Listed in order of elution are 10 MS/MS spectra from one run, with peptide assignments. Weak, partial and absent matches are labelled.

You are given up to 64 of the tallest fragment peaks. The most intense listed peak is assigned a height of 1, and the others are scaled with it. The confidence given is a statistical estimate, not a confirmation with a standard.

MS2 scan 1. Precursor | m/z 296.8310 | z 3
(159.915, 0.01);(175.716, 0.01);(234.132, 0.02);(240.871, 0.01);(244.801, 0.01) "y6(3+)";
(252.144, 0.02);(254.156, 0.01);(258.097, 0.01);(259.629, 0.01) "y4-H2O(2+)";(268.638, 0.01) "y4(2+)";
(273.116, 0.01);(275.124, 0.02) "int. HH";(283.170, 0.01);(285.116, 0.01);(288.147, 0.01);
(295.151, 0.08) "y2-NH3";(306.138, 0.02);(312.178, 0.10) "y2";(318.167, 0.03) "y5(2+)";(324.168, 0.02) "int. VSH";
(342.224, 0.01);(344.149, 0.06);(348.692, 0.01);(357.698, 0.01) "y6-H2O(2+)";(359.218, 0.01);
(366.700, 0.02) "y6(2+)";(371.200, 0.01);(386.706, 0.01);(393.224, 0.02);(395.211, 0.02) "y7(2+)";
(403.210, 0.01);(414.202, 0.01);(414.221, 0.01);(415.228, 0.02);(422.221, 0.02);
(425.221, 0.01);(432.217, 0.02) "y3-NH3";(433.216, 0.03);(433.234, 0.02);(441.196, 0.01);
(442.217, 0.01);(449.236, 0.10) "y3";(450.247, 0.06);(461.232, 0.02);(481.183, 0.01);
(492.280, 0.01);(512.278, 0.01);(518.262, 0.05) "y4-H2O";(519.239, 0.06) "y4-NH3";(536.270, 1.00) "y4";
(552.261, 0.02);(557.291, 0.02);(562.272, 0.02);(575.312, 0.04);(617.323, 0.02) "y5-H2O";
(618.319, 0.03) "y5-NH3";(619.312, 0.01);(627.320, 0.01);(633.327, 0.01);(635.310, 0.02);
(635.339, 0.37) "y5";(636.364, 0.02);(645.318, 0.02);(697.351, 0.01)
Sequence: VGPVSHHR (almost certain)

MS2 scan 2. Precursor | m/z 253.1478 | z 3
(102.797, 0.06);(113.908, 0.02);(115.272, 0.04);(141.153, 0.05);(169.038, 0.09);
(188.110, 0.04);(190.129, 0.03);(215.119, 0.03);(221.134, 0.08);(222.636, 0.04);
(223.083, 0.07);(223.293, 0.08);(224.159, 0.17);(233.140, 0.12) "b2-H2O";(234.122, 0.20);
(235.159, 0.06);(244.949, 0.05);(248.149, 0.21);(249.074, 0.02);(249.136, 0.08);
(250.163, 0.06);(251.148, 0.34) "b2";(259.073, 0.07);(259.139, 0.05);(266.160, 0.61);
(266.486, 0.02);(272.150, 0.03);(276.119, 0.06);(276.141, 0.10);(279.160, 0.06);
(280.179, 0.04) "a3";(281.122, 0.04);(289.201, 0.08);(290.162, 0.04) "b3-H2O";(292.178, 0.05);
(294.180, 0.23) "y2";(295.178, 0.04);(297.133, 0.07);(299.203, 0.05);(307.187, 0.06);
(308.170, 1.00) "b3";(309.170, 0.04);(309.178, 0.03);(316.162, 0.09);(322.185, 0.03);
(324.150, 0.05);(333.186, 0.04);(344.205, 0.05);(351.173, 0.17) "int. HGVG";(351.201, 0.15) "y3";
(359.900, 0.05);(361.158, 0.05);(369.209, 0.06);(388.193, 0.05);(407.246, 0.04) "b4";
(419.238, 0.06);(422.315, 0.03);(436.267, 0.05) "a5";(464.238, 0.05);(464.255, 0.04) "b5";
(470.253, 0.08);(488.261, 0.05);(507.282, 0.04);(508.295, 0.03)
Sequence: IHGVGFK (more likely than not)

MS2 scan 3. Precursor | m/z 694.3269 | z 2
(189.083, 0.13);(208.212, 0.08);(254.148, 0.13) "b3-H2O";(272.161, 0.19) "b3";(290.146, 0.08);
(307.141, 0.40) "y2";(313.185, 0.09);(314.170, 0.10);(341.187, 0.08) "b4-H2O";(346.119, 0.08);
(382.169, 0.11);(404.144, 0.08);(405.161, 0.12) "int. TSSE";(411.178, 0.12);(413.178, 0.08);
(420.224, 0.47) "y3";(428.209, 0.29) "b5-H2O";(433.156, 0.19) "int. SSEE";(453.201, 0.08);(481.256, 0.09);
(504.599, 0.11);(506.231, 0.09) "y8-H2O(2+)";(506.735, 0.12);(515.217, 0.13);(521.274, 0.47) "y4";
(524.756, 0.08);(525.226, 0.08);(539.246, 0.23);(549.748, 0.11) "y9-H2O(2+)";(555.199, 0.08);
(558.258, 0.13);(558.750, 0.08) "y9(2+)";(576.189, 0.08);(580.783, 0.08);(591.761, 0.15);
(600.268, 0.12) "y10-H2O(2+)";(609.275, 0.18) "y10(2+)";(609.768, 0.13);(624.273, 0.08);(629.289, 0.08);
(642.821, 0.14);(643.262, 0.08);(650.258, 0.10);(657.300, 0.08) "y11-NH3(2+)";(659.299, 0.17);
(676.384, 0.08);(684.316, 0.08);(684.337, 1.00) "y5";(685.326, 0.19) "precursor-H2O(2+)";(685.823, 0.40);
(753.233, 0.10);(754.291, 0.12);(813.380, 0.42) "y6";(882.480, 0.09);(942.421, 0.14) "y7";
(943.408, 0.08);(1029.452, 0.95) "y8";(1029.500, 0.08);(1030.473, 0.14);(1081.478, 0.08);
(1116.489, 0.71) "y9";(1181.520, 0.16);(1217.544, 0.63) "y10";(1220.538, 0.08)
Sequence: GITSSEEYTLC(cam)K (almost certain)

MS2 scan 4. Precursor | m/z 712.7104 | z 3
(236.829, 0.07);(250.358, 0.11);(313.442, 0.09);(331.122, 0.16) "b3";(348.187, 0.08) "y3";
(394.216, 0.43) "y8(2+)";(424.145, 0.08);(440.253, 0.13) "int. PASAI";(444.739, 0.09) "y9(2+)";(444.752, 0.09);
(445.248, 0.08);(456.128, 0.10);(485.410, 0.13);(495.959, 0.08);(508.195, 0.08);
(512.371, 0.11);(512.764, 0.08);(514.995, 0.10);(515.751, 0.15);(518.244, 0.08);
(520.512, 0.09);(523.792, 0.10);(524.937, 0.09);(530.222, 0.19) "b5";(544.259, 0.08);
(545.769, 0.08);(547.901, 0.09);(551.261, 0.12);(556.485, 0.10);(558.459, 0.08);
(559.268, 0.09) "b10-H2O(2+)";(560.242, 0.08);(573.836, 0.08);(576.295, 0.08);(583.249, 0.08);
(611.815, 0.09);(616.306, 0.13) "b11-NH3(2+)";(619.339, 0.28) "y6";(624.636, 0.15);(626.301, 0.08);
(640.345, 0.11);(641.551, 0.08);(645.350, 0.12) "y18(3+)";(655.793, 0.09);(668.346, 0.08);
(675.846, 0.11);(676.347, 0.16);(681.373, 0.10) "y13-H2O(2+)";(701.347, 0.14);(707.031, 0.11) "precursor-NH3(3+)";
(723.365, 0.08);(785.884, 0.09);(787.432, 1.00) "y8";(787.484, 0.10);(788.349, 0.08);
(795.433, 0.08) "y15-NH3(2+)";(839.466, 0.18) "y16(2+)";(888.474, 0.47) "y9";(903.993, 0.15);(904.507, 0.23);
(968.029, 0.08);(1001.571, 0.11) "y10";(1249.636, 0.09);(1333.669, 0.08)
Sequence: SDQQAQVHQLLTPASAISNK (highly likely)

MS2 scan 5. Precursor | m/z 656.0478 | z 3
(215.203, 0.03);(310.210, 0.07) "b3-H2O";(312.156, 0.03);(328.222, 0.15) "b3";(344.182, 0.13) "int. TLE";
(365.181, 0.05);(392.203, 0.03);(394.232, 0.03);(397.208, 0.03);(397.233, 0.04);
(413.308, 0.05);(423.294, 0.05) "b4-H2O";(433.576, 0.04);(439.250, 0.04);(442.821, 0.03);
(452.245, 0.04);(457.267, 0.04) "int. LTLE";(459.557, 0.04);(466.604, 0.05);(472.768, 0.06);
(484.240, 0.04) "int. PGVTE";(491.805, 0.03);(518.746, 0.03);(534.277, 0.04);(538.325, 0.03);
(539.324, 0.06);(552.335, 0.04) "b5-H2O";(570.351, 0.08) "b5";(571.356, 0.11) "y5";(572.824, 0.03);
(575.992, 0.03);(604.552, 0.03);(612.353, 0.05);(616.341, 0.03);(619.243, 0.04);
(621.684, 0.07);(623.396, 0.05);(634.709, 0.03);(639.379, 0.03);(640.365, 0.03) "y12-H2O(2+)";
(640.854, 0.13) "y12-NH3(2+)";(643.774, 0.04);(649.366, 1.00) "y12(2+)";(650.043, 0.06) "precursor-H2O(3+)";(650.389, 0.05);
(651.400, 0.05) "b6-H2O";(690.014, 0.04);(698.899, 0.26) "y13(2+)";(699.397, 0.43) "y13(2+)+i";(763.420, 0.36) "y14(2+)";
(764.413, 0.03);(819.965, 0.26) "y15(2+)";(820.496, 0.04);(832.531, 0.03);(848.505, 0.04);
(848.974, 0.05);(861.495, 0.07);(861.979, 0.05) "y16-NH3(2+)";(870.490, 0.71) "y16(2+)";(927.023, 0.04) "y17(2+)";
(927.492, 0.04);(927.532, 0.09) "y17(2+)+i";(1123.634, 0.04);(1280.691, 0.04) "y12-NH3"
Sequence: LLTLEVPGVTESRPSVLR (highly likely)

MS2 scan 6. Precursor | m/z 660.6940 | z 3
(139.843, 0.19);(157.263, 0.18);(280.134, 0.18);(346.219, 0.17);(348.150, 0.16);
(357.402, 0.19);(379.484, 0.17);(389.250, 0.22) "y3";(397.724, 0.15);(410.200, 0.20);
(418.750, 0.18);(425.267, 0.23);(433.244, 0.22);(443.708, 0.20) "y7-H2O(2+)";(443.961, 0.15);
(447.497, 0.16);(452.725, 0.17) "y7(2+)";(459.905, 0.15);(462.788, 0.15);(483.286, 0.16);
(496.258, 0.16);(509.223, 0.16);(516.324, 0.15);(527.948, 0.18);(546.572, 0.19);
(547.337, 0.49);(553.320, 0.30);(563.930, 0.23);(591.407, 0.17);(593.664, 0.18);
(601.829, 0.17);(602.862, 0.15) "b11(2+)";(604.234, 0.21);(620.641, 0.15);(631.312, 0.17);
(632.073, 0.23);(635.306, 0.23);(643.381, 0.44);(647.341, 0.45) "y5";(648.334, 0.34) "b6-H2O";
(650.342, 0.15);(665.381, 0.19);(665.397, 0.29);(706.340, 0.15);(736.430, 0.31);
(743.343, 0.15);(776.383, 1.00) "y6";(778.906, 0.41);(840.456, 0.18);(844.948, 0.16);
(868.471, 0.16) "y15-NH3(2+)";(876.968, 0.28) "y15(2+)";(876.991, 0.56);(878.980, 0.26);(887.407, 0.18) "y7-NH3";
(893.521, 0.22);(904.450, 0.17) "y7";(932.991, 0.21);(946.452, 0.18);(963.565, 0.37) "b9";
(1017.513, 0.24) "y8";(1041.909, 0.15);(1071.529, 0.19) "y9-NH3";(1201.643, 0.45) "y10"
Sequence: VQSLTHILALQEEELTR (highly likely)

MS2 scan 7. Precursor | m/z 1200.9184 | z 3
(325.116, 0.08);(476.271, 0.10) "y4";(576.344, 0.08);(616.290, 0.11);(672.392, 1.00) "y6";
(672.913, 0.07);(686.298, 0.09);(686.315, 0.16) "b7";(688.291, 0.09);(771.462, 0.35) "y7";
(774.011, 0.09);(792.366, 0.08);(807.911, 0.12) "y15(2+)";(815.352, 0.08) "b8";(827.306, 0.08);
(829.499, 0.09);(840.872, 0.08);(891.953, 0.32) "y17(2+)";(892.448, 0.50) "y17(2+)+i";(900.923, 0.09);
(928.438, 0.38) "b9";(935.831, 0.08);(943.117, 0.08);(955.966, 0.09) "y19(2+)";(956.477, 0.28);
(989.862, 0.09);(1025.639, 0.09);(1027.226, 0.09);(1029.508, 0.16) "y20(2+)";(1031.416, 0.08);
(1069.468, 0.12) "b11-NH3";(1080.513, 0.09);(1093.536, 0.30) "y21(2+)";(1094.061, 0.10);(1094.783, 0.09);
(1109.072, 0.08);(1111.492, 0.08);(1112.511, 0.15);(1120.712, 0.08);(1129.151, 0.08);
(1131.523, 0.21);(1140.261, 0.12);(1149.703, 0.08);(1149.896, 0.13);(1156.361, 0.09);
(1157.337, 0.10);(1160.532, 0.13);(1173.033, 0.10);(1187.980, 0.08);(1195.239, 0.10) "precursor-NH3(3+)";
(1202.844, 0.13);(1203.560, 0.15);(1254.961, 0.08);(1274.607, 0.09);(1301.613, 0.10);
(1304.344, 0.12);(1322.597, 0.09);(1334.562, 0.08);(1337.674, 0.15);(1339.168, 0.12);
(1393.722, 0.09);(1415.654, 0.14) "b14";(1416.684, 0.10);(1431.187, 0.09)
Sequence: NGQESGLEIGTDTIQFGAPASNGNENEVVPVLSEK (highly likely)

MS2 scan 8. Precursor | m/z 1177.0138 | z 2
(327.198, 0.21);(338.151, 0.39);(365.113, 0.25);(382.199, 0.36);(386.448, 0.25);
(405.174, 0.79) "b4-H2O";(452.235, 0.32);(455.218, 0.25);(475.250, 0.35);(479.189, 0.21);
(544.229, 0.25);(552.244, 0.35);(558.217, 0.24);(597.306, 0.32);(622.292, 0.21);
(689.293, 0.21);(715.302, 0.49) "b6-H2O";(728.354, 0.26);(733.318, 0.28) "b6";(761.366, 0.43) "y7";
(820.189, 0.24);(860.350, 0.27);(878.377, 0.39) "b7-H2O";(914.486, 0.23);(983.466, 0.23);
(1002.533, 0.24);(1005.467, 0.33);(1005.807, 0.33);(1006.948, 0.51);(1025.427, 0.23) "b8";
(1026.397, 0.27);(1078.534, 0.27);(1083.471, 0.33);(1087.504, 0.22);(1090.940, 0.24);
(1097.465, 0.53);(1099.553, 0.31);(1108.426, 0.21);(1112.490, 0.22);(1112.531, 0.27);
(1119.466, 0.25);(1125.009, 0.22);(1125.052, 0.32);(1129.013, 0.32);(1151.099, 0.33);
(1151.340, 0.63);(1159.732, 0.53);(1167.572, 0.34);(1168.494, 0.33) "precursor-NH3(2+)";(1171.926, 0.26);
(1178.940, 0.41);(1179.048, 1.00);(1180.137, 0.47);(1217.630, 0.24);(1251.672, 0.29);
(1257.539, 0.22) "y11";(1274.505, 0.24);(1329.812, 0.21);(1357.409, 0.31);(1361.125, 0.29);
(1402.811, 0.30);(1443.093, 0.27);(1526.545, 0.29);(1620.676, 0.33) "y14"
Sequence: TAYSYFYEAFEGYDSIDSPK (about even)

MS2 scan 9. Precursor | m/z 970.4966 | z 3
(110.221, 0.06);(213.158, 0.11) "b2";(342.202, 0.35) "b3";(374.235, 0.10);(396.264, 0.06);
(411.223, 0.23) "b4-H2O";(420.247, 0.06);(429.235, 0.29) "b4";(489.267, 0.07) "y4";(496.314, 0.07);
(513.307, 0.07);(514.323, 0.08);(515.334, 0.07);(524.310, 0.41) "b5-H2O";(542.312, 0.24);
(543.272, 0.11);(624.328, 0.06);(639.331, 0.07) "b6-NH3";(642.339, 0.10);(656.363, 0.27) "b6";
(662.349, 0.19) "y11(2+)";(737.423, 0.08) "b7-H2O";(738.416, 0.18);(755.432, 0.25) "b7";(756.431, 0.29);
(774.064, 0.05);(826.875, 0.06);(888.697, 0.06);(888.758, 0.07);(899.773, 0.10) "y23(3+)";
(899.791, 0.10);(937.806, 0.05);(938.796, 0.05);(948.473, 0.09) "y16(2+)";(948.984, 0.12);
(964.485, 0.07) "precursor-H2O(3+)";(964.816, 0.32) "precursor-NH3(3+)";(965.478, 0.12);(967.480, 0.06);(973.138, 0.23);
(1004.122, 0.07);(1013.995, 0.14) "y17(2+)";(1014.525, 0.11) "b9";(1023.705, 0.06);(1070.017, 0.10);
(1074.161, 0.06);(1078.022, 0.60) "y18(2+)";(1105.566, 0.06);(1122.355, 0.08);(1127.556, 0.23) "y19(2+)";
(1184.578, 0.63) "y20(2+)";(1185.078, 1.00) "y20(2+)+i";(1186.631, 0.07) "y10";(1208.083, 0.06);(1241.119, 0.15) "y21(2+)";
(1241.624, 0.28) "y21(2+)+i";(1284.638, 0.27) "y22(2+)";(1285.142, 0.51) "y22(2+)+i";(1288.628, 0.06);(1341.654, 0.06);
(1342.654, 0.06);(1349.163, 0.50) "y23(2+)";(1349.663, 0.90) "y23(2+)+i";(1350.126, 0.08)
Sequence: VLESINVQMDENTLHEILNEVDLNK (almost certain)

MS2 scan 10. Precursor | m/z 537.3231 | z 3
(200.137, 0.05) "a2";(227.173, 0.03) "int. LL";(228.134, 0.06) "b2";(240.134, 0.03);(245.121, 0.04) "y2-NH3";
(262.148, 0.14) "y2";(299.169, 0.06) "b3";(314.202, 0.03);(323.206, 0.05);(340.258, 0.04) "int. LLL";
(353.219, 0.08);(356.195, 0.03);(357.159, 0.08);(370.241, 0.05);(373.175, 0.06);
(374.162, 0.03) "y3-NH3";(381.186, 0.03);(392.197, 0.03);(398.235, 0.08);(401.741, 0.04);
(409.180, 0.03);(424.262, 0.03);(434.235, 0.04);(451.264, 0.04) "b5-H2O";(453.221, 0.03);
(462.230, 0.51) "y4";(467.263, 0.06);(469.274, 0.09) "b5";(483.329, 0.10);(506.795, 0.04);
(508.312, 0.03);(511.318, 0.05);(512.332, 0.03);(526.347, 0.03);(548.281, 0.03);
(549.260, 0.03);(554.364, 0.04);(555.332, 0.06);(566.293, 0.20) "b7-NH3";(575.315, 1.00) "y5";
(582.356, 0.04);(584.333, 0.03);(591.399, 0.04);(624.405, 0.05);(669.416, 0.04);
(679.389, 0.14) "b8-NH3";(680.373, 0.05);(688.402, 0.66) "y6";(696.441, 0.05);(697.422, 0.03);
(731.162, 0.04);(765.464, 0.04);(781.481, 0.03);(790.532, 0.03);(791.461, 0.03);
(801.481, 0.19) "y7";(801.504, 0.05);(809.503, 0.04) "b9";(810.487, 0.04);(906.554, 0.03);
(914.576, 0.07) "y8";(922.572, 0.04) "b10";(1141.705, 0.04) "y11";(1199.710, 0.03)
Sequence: NLALGGGLLLLLAESR (almost certain)

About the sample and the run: This one is from Homo sapiens. The sample: strain: FreeStyle 293-F; material: cells; treatment: biotinylated GCGR agonist; dose: 1 µM; time: 10 min. Digestion protease: trypsin.